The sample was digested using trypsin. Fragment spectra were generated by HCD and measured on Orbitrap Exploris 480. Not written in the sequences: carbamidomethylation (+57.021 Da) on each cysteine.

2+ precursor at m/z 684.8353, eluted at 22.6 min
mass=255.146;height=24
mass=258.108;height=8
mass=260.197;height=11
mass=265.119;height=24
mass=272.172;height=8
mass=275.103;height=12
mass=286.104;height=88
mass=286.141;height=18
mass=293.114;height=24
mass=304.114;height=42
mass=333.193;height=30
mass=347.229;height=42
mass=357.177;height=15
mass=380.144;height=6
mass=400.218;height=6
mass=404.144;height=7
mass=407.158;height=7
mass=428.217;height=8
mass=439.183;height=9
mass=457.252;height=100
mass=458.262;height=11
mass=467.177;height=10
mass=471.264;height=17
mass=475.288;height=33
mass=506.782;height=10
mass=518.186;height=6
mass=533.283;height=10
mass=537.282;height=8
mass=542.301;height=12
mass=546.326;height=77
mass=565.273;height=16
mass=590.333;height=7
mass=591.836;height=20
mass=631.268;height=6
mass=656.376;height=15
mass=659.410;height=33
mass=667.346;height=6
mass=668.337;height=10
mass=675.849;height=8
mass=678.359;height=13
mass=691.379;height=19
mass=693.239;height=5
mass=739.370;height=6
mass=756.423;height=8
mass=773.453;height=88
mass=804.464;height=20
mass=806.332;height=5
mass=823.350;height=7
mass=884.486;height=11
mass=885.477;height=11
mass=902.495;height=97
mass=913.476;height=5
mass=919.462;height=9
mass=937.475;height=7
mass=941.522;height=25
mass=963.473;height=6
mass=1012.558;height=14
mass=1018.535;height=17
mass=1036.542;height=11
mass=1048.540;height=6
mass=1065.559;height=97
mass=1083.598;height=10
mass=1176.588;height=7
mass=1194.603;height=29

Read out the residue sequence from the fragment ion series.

A precursor at m/z 684.8353 with charge 2+ means a neutral mass of 1367.656 Da.

y ions in order from the C-terminus, measured from water plus a proton (19.018):
y2 260.197: +241.179 = a gap that could be K + L/I
y3 347.229: +87.032 = S
y4 475.288: +128.059 = Q
y5 546.326: +71.038 = A
y6 659.410: +113.084 = L/I
y7 773.453: +114.043 = N
y8 902.495: +129.042 = E
y9 1065.559: +163.064 = Y
y10 1194.603: +129.044 = E
Last y ion to whole peptide (MH+): 174.06 = possibly S + S

b-ion series, N-terminus onward, starting at 1.007 (a proton):
b 304.114: +303.107 = unidentified residues
b 467.177: +163.063 = Y
b 823.350: +356.173 = unidentified residues

So far the sequence reads [174.06 Da]EYENLAQS[241.179 Da], with masses in place of the unread parts. Read L as L or I.

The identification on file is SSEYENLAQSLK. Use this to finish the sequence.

174.06 Da is SS, whose residues add up to 174.064.
241.179 Da is LK, whose residues add up to 241.179.
The peptide's calculated mass is 1367.657 Da.

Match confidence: near certain, 99%
Fragment assignments: 260.197 = y2, 347.229 = y3, 475.288 = y4, 546.326 = y5, 659.410 = y6, 773.453 = y7, 902.495 = y8, 1065.559 = y9, 533.283 = y9^2+, 1194.603 = y10, 304.114 = b3, 467.177 = b4, 823.350 = b7, 458.262 = y4-17, 756.423 = y7-17, 884.486 = y8-18, 885.477 = y8-17, 1048.540 = y9-17, 1176.588 = y10-18, 286.104 = b3-18, 693.239 = b6-17, 439.183 = a4, 265.119 = int. EY-28, 275.103 = int. EY-18, 293.114 = int. EY, 380.144 = int. SEY, 400.218 = int. LAQS, 407.158 = int. YEN
Likely co-fragmented peptide: ADVAAHITGTVWK (2+), giving 286.141 = b3, 333.193 = y2, 357.177 = b4, 428.217 = b5, 565.273 = b6, 590.333 = y5, 678.359 = b7, 691.379 = y6, 804.464 = y7, 937.475 = b10, 941.522 = y8, 1012.558 = y9, 1036.542 = b11, 1083.598 = y10